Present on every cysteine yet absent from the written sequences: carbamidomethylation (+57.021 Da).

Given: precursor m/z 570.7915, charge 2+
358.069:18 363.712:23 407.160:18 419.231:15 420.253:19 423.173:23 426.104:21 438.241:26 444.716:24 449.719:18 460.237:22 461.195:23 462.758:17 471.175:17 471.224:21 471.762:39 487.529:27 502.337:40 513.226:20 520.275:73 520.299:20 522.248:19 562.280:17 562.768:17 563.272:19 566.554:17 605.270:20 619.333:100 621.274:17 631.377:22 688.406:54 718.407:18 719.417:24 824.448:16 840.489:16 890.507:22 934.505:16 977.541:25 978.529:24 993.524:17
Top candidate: FGSMVVTTGNK
Chance of being right: 90%
Elemental formula: C49H81N13O16S
Mass error: +3.5 ppm
Observed mass: 1139.568 Da
Residues the ladder does not order: G2-M4, T8-K11
Peaks accounted for:
y(4)	419.231
y(5)	520.275
y(6)	619.333
y(7)	718.407
y(10)	993.524
b(4)	423.173
b(5)	522.248
y(9)-17^2	460.237
precursor-17^2	562.280

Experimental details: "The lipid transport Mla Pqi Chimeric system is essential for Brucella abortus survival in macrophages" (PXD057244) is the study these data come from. The sample under study is from Brucella abortus. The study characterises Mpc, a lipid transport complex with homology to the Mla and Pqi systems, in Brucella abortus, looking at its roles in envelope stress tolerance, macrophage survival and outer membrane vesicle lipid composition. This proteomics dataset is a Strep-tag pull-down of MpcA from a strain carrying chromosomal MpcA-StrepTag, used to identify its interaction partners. enzyme=trypsin. Run on timsTOF Pro.